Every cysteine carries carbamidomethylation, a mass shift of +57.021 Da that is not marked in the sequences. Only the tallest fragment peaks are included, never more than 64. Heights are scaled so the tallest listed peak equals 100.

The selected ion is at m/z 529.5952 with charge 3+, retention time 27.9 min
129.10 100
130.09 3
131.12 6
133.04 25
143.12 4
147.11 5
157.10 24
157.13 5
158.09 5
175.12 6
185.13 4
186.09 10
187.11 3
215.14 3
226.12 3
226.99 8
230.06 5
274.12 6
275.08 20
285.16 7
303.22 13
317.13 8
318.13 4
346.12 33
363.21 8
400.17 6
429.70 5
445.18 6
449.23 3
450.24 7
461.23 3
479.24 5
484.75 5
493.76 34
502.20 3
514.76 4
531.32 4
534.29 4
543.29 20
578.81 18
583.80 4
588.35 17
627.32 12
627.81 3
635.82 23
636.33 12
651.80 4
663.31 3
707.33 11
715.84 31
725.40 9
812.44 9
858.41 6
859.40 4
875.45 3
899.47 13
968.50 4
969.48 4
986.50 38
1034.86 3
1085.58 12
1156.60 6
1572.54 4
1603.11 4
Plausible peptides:
#1 (+43.01)-ICNAVSSSHGLDRK (85%)
Mods: carbamylation on the N-terminus
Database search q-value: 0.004
Protein match: Histone acetyltransferase KAT6A (KAT6A, Q92794)
Location: 32-45
Matched peaks:
129.10 100 a_1
130.09 3 y_1-NH3
131.12 6 n/a
133.04 25 imm(C(cam))
143.12 4 n/a
147.11 5 y_1
157.10 24 b_1
157.13 5 n/a
158.09 5 internal NA-CO
175.12 6 n/a
185.13 4 n/a
186.09 10 internal NA
187.11 3 internal VS
215.14 3 n/a
226.12 3 n/a
226.99 8 n/a
230.06 5 n/a
274.12 6 n/a
275.08 20 internal CN
285.16 7 internal NAV
303.22 13 y_2
317.13 8 b_2
318.13 4 n/a
346.12 33 internal CNA
363.21 8 y_6++
400.17 6 n/a
429.70 5 n/a
445.18 6 internal CNAV
449.23 3 n/a
450.24 7 y_8++
461.23 3 n/a
479.24 5 n/a
484.75 5 y_9-H2O++
493.76 34 y_9++
502.20 3 b_4
514.76 4 n/a
531.32 4 y_4
534.29 4 y_10-H2O++
543.29 20 y_10++
578.81 18 y_11++
583.80 4 n/a
588.35 17 y_5
627.32 12 y_12-NH3++
627.81 3 n/a
635.82 23 y_12++
636.33 12 n/a
651.80 4 n/a
663.31 3 n/a
707.33 11 y_13-NH3++
715.84 31 y_13++
725.40 9 y_6
812.44 9 y_7
858.41 6 n/a
859.40 4 n/a
875.45 3 n/a
899.47 13 y_8
968.50 4 y_9-H2O
969.48 4 y_9-NH3
986.50 38 y_9
1034.86 3 n/a
1085.58 12 y_10
1156.60 6 y_11
1572.54 4 n/a
1603.11 4 n/a

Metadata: The sample comes from Homo sapiens. Proteins were proteolysed with trypsin. Measured on Orbitrap Exploris 480 (HCD).